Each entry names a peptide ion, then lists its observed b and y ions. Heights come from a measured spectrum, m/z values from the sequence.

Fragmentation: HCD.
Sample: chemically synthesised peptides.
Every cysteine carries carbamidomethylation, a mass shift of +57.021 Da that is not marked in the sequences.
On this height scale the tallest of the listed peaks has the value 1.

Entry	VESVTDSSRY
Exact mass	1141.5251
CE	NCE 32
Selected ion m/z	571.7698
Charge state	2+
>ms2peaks
- 182.081(0.32) y1
- 229.118(0.42) b2
- 316.150(0.17) b3
- 425.214(0.04) y3
- 512.246(0.29) y4
- 627.273(0.21) y5
- 728.321(0.72) y6
- 827.389(0.18) y7
- 914.421(1.00) y8
- 1043.464(0.15) y9
//

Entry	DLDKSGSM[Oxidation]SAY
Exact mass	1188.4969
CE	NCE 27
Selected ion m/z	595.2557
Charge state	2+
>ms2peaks
- 182.081(1.00) y1
- 229.118(0.42) b2
- 253.118(0.24) y2
- 344.145(0.11) b3
- 425.684(0.13) b8++
- 469.200(0.22) b9++
- 504.719(0.10) b10++
- 559.272(0.05) b5
- 703.326(0.10) b7
- 718.271(0.05) y7
- 846.366(0.08) y8
- 850.361(0.16) b8
- 937.393(0.28) b9
- 961.393(0.39) y9
- 1008.430(0.35) b10
//

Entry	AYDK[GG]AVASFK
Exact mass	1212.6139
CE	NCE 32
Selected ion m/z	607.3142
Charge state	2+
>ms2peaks
- 147.113(0.70) y1
- 235.108(0.34) b2
- 294.181(0.49) y2
- 381.213(0.54) y3
- 432.751(0.12) y7++
- 452.250(0.72) y4
- 490.264(0.25) y8++
- 551.319(0.45) y5
- 571.796(0.16) y9++
- 592.273(0.15) b4
- 622.356(0.88) y6
- 663.310(0.18) b5
- 762.378(0.12) b6
- 833.415(0.19) b7
- 864.494(0.40) y7
- 979.521(1.00) y8
//

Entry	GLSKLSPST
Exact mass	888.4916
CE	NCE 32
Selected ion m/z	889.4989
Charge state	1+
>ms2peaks
- 171.113(0.08) b2
- 207.098(0.03) y2
- 258.145(0.08) b3
- 304.150(0.14) y3
- 386.240(0.16) b4
- 391.182(0.10) y4
- 499.324(0.65) b5
- 586.356(1.00) b6
- 632.361(0.10) y6
- 683.409(0.04) b7
- 719.393(0.07) y7
- 770.441(0.04) b8
//

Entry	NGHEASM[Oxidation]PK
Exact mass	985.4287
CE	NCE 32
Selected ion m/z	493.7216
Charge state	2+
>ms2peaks
- 147.113(0.31) y1
- 172.072(0.03) b2
- 244.166(0.60) y2
- 309.131(0.28) b3
- 408.189(1.00) y7++
- 436.700(0.27) y8++
- 438.173(0.11) b4
- 478.233(0.11) y4
- 509.210(0.08) b5
- 549.270(0.40) y5
- 596.242(0.07) b6
- 678.313(0.61) y6
- 743.278(0.06) b7
- 815.372(0.05) y7
//

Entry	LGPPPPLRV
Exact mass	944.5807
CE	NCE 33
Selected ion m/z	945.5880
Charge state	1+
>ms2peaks
- 268.166(0.78) b3
- 274.187(0.13) y2
- 365.218(0.96) b4
- 387.271(0.09) y3
- 462.271(0.57) b5
- 484.324(0.17) y4
- 559.324(0.09) b6
- 581.377(0.30) y5
- 672.408(0.17) b7
- 678.430(0.48) y6
- 775.482(1.00) y7
- 828.509(0.61) b8
- 832.504(0.22) y8
//

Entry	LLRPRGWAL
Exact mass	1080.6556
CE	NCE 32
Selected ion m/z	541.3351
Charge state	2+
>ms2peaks
- 132.102(0.16) y1
- 203.139(0.08) y2
- 227.175(0.04) b2
- 318.719(0.06) b5++
- 347.230(0.02) b6++
- 383.277(0.06) b3
- 428.251(0.03) y7++
- 440.269(0.04) b7++
- 475.788(0.04) b8++
- 484.793(1.00) y8++
- 699.394(0.21) y6
//

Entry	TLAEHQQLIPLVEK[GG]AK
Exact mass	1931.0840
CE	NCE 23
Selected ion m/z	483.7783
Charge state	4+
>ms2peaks
- 147.113(0.02) y1
- 215.139(0.21) b2
- 218.150(0.10) y2
- 295.169(0.05) y4++
- 344.703(0.18) y5++
- 404.701(0.06) b7++
- 449.771(0.58) y7++
- 460.288(0.28) y3
- 461.243(0.32) b8++
- 506.313(0.03) y8++
- 517.785(0.65) b9++
- 566.311(0.49) b10++
- 572.321(0.04) b14+++
- 573.325(0.07) y14+++
- 589.330(1.00) y4
- 611.019(0.01) y15+++
- 622.854(0.22) b11++
- 672.388(0.03) b12++
- 688.399(0.52) y5
- 801.483(0.07) y6
- 808.395(0.06) b7
- 898.536(0.44) y7
- 921.479(0.23) b8
- 1034.563(0.36) b9
- 1131.616(0.01) b10
- 1244.700(0.02) b11
//

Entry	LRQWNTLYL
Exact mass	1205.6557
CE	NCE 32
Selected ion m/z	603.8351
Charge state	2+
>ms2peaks
- 132.102(0.12) y1
- 270.192(0.04) b2
- 295.165(0.58) y2
- 349.690(0.03) b5++
- 398.251(0.03) b3
- 400.214(0.18) b6++
- 584.330(0.05) b4
- 698.373(0.19) b5
- 799.421(0.65) b6
- 912.505(1.00) b7
- 1075.568(0.15) b8
//

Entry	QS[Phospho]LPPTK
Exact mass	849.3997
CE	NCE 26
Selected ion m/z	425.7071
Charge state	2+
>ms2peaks
- 147.113(0.12) y1
- 221.637(0.05) y4++
- 248.160(0.05) y2
- 296.064(0.03) b2
- 345.213(0.31) y3
- 409.148(0.01) b3
- 442.266(1.00) y4
- 555.350(0.05) y5
- 722.348(0.03) y6
//

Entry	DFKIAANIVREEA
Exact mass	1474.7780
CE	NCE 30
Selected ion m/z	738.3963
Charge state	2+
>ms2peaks
- 263.103(0.05) b2
- 391.198(0.19) b3
- 504.282(0.34) b4
- 564.830(0.04) b10++
- 575.319(0.14) b5
- 603.310(0.13) y5
- 607.349(0.31) y11++
- 629.351(0.04) b11++
- 646.356(0.06) b6
- 680.883(0.14) y12++
- 693.872(0.14) b12++
- 716.394(0.06) y6
- 830.437(0.24) y7
- 901.474(0.42) y8
- 972.511(1.00) y9
- 1085.595(0.55) y10
- 1213.690(0.06) y11
//

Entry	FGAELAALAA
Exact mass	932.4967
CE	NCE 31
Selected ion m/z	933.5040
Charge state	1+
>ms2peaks
- 161.092(0.04) y2
- 205.097(0.13) b2
- 274.176(0.04) y3
- 276.134(0.41) b3
- 405.177(0.58) b4
- 518.261(0.35) b5
- 589.298(0.76) b6
- 660.335(1.00) b7
- 773.419(0.27) b8
- 844.456(0.04) b9
//